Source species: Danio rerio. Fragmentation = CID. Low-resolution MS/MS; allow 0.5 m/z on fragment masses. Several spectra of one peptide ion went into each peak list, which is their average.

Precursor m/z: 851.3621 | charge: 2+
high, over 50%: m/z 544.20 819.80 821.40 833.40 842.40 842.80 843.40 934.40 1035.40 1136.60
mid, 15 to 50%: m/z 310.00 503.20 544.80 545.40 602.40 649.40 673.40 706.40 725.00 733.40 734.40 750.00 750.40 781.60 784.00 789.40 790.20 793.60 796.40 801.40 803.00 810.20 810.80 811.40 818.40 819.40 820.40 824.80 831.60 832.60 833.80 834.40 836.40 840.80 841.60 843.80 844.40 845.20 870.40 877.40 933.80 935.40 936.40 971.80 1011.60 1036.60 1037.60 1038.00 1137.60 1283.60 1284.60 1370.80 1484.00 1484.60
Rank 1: AM[Oxidation]LSFTTGGM[Oxidation]ESM[Oxidation]YK - near certain
Modified residues: oxidation on M2, oxidation on M10 and oxidation on M13; Molecular formula: C71H112N16O26S3; Intensity explained: 32%; Cleavages seen: 9 of 14; Stretches of unproven order: A1-L3, S12-K15
Peak labels:
m/z 544.20: y4
m/z 649.40: b6-18
m/z 673.40: y5
m/z 733.40: y13-18(2+)
m/z 750.40: b7-18
m/z 820.40: y6
m/z 842.40: p-18(2+)
m/z 877.40: y7
m/z 934.40: y8
m/z 935.40: y8+i
m/z 1035.40: y9
m/z 1036.60: y9+i
m/z 1136.60: y10
m/z 1137.60: y10+i
m/z 1283.60: y11
m/z 1284.60: y11+i
m/z 1370.80: y12